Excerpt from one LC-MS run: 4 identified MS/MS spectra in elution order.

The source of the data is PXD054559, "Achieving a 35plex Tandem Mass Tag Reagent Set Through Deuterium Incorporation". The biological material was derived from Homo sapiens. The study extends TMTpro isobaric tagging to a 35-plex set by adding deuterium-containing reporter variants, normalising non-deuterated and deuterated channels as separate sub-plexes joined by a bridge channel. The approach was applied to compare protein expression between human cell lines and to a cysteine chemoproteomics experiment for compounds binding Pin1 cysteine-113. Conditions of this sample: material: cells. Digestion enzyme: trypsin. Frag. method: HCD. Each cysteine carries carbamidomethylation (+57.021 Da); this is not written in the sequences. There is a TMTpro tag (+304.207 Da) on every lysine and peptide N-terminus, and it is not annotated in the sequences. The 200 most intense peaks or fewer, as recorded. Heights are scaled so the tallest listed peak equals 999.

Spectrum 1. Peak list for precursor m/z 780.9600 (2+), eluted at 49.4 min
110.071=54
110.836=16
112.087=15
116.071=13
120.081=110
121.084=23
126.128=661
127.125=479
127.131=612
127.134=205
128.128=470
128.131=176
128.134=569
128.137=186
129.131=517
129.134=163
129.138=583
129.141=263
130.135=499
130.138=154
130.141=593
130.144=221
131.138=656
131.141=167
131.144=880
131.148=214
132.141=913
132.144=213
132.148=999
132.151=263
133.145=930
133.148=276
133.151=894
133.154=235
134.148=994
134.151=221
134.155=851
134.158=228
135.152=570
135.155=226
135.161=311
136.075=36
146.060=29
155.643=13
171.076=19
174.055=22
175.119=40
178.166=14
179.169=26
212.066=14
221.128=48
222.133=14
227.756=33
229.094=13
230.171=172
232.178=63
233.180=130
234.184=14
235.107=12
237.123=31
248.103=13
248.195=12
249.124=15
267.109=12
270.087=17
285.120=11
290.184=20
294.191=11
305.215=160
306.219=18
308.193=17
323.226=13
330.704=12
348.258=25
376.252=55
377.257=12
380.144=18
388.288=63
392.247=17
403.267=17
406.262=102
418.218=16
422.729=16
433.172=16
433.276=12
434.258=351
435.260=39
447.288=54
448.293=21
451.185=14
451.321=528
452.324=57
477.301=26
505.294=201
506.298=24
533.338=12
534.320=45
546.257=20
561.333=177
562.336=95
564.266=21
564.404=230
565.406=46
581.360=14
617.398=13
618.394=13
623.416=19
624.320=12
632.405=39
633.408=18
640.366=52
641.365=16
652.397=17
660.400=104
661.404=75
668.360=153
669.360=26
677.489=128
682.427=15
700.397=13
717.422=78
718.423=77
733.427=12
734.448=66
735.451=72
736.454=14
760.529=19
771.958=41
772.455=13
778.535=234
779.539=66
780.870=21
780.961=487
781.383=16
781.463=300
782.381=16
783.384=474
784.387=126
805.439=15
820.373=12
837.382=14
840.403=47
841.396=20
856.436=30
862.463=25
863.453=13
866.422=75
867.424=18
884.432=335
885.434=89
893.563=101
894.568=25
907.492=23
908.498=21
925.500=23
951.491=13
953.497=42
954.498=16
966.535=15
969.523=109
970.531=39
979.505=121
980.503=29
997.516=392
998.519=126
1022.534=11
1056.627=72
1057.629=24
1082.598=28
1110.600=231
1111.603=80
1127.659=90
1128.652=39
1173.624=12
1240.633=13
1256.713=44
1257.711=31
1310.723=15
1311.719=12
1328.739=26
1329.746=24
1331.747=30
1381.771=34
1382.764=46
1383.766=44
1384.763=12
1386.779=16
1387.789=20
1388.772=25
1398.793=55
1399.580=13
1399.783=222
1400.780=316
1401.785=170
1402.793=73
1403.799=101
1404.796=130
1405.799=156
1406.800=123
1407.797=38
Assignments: y1 451.32, y2 564.40, y3 677.49, y4 778.54, y5 893.56, y5(2+) 447.29, y6 1056.63, y7 1127.66, b1 434.26, b2 505.29, b3 668.36, b4 783.38, b5 884.43, b6 997.52, b7 1110.60, y4-H2O 760.53, b5-H2O 866.42, b6-H2O 979.51, a1 406.26, a2 477.30, a3 640.37, a5 856.44, a6 969.52, parent-H2O(2+) 771.96, parent(2+) 780.96, internal-AY 235.11, internal-YDT 380.14, internal-AYDT 451.19, Imm-Y 136.08, tag ion 305.22, reporter 126.13, reporter 127.13, reporter 127.13, reporter 127.13, reporter 128.13, reporter 128.13, reporter 128.13, reporter 128.14, reporter 129.13, reporter 129.13, reporter 129.14, reporter 129.14, reporter 130.14, reporter 130.14, reporter 130.14, reporter 130.14, reporter 131.14, reporter 131.14, reporter 131.14, reporter 131.15, reporter 132.14, reporter 132.14, reporter 132.15, reporter 132.15, reporter 133.15, reporter 133.15, reporter 133.15, reporter 133.15, reporter 134.15, reporter 134.15, reporter 134.16, reporter 134.16, reporter 135.15, reporter 135.16, reporter 135.16, tag ion isotope 306.22, b1 isotope 435.26, y1 isotope 452.32, b2 isotope 506.30, y2 isotope 565.41, a3 isotope 641.37, b3 isotope 669.36, parent-H2O(2+) isotope 772.46, y4 isotope 779.54, parent(2+) isotope 781.46, b4 isotope 784.39, b5-H2O isotope 867.42, b5 isotope 885.43, y5 isotope 894.57, a6 isotope 970.53, b6-H2O isotope 980.50, b6 isotope 998.52, y6 isotope 1057.63, b7 isotope 1111.60
What it could be:
#1 EAYDTLIK, probability 99%
Elemental formula: C59[13C]14H119N11[15N]4O21 | Bond coverage: 7 of 7 | Stretches of unproven order: none

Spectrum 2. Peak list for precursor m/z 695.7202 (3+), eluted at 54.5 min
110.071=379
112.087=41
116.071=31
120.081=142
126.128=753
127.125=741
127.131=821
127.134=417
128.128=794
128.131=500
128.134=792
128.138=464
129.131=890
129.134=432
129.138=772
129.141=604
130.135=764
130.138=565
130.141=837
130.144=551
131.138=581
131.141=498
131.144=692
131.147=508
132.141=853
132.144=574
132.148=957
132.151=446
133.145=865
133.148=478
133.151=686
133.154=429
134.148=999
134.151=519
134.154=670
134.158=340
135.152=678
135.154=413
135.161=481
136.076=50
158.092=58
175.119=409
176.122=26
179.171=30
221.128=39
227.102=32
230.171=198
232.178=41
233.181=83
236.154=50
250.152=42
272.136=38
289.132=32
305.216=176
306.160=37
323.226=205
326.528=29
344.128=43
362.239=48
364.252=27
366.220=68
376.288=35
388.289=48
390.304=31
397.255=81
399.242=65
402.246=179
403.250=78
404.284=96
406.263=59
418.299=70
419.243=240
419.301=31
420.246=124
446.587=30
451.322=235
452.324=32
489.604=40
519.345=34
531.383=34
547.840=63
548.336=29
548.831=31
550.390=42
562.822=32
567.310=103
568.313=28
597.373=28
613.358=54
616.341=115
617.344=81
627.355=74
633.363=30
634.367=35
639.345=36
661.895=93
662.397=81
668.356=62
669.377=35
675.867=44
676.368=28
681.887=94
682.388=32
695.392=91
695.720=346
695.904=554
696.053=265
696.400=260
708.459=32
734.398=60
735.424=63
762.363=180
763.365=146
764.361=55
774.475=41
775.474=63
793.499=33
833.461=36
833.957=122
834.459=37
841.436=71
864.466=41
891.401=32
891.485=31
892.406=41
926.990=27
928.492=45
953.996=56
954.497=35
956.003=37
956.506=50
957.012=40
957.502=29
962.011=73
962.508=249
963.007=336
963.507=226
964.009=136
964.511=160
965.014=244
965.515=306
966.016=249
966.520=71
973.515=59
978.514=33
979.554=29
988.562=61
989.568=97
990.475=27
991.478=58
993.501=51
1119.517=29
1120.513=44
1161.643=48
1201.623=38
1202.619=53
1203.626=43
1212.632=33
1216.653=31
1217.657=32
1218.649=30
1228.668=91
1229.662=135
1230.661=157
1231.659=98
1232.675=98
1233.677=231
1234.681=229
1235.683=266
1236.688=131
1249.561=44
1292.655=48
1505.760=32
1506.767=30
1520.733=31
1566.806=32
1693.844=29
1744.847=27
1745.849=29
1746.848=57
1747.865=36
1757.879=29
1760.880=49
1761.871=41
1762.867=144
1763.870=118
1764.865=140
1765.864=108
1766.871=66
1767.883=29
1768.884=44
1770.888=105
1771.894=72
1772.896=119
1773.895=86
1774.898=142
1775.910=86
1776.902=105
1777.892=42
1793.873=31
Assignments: y1 175.12, y3 793.50, y3(2+) 397.26, y5 979.55, y8(2+) 675.87, y10 1566.81, b1 406.26, b2 519.35, b4 735.42, b5 864.47, b6 993.50, b9 1292.66, y1-NH3 158.09, a6 965.52, parent(3+) 695.72, Imm-R-NH3 112.09, tag ion 305.22, reporter 126.13, reporter 127.13, reporter 127.13, reporter 127.13, reporter 128.13, reporter 128.13, reporter 128.13, reporter 128.14, reporter 129.13, reporter 129.13, reporter 129.14, reporter 129.14, reporter 130.14, reporter 130.14, reporter 130.14, reporter 130.14, reporter 131.14, reporter 131.14, reporter 131.14, reporter 131.15, reporter 132.14, reporter 132.14, reporter 132.15, reporter 132.15, reporter 133.15, reporter 133.15, reporter 133.15, reporter 133.15, reporter 134.15, reporter 134.15, reporter 134.15, reporter 134.16, reporter 135.15, reporter 135.15, reporter 135.16, y1 isotope 176.12, y8(2+) isotope 676.37, parent(3+) isotope 696.05, a6 isotope 966.52
What it could be:
#1 TLTDEELADWKR, probability 90%
Elemental formula: C80[13C]14H151N19[15N]4O29 | Bond coverage: 8 of 11 | Stretches of unproven order: T3-D4, A8-D9, W10-K11

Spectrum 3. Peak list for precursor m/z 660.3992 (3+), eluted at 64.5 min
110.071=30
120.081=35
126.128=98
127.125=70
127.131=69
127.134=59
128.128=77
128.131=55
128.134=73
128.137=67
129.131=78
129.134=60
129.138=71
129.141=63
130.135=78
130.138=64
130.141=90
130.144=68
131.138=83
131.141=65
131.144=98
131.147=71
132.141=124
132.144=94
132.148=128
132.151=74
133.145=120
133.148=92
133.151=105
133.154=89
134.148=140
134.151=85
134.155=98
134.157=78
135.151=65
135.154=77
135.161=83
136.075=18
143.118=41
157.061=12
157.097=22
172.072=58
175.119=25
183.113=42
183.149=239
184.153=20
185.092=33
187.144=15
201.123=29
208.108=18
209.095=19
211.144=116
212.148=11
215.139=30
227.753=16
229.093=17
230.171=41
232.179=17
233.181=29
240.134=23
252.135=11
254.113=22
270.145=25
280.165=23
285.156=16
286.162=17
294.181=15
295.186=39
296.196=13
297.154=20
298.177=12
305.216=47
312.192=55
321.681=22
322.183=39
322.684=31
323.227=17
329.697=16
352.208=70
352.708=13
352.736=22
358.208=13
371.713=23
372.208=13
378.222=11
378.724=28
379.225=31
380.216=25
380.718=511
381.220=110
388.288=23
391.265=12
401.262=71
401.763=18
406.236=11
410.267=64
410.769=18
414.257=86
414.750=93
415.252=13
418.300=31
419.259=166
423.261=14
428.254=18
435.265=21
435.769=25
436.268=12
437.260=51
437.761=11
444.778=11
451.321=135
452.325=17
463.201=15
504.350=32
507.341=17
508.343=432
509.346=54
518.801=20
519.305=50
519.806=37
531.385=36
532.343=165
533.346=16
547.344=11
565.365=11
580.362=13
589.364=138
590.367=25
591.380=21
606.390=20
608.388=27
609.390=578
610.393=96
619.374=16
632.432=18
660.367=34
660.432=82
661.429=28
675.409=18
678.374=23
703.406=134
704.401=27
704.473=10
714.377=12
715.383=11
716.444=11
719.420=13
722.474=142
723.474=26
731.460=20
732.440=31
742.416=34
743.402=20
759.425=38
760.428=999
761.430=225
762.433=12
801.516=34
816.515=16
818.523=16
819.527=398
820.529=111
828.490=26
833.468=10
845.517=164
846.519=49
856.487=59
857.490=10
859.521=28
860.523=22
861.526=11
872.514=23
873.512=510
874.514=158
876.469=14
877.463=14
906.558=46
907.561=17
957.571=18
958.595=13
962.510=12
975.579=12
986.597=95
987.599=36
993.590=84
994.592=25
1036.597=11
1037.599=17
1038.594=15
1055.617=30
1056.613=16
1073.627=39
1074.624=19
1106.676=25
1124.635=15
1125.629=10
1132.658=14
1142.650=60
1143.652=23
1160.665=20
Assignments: y1 451.32, y2 508.34, y3 609.39, y4 722.47, y5 819.53, y5(2+) 410.27, y6 906.56, y7 993.59, y8 1106.68, b1 419.26, b2 532.34, b3 589.36, b4 703.41, b5 760.43, b6 873.51, b7 986.60, b8 1073.63, b9 1160.67, y3-H2O 591.38, y3-H2O(2+) 296.20, y4-H2O(2+) 352.74, y5-H2O 801.52, y5-H2O(2+) 401.26, y6-H2O(2+) 444.78, y7-H2O 975.58, b5-H2O 742.42, b5-NH3 743.40, b6-NH3 856.49, b8-H2O 1055.62, b9-H2O 1142.65, a1 391.27, a2 504.35, a4 675.41, a6 845.52, internal-SP-CO 157.10, internal-GN 172.07, internal-IS-H2O 183.11, internal-PL-CO 183.15, internal-SP 185.09, internal-LT-CO 187.14, internal-IS 201.12, internal-PL 211.14, internal-LT 215.14, internal-GNG 229.09, internal-SPL-H2O 280.17, internal-IGN 285.16, internal-PLT-H2O 294.18, internal-SPL 298.18, internal-PLT 312.19, tag ion 305.22, reporter 126.13, reporter 127.13, reporter 127.13, reporter 127.13, reporter 128.13, reporter 128.13, reporter 128.13, reporter 128.14, reporter 129.13, reporter 129.13, reporter 129.14, reporter 129.14, reporter 130.14, reporter 130.14, reporter 130.14, reporter 130.14, reporter 131.14, reporter 131.14, reporter 131.14, reporter 131.15, reporter 132.14, reporter 132.14, reporter 132.15, reporter 132.15, reporter 133.15, reporter 133.15, reporter 133.15, reporter 133.15, reporter 134.15, reporter 134.15, reporter 134.16, reporter 134.16, reporter 135.15, reporter 135.15, reporter 135.16, internal-PL-CO isotope 184.15, internal-PL isotope 212.15, y5-H2O(2+) isotope 401.76, y5(2+) isotope 410.77, y1 isotope 452.33, y2 isotope 509.35, b2 isotope 533.35, b3 isotope 590.37, y3 isotope 610.39, y4 isotope 723.47, b5 isotope 761.43, b5 2nd isotope 762.43, y5 isotope 820.53, a6 isotope 846.52, b6-NH3 isotope 857.49, b6 isotope 874.51, y6 isotope 907.56, b7 isotope 987.60, y7 isotope 994.59, b8-H2O isotope 1056.61, b8 isotope 1074.62, b9-H2O isotope 1143.65
What it could be:
#1 NIGNGIISSPLTGK, probability 99%
Elemental formula: C75[13C]14H153N19[15N]4O26 | Bond coverage: 13 of 13 | Stretches of unproven order: none

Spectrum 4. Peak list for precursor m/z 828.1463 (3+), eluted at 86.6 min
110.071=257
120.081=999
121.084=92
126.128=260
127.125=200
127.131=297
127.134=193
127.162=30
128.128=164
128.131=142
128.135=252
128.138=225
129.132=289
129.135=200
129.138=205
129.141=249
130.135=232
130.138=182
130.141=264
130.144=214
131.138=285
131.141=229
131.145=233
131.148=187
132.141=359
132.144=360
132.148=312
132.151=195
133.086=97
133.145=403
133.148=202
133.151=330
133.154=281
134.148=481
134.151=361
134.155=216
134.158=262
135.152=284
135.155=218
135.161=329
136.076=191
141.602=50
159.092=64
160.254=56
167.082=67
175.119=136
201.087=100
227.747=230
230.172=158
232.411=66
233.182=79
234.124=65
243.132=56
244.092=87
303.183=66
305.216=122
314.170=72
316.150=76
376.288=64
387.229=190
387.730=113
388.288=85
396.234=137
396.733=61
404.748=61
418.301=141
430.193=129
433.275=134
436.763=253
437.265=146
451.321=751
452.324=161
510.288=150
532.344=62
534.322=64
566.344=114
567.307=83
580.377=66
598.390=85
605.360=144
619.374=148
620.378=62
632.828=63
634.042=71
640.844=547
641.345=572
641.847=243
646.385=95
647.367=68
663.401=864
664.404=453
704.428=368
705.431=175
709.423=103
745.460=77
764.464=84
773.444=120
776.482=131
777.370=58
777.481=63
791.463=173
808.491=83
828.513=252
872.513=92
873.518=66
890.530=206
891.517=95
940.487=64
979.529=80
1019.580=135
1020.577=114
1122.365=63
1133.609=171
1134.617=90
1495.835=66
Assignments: y1 451.32, y2 566.34, y3 663.40, y4 776.48, b1 433.28, b2 534.32, b3 605.36, b4 704.43, b5 791.46, b6 890.53, b7 1019.58, b8 1133.61, b5-H2O 773.44, b6-H2O 872.51, internal-AE 201.09, internal-EL 243.13, internal-EN 244.09, internal-IAE 314.17, internal-SVE 316.15, internal-SVEN 430.19, Imm-F 120.08, tag ion 305.22, reporter 126.13, reporter 127.13, reporter 127.13, reporter 127.13, reporter 128.13, reporter 128.13, reporter 128.14, reporter 128.14, reporter 129.13, reporter 129.14, reporter 129.14, reporter 129.14, reporter 130.14, reporter 130.14, reporter 130.14, reporter 130.14, reporter 131.14, reporter 131.14, reporter 131.15, reporter 131.15, reporter 132.14, reporter 132.14, reporter 132.15, reporter 132.15, reporter 133.15, reporter 133.15, reporter 133.15, reporter 133.15, reporter 134.15, reporter 134.15, reporter 134.16, reporter 134.16, reporter 135.15, reporter 135.16, reporter 135.16, Imm-F isotope 121.08, y1 isotope 452.32, y3 isotope 664.40, b4 isotope 705.43, y4 isotope 777.48, b6-H2O isotope 873.52, b7 isotope 1020.58, b8 isotope 1134.62
What it could be:
#1 QTAVSVENFIAELLPDK, probability 90%
Elemental formula: C100[13C]14H186N22[15N]4O34 | Bond coverage: 12 of 16 | Stretches of unproven order: F9-L13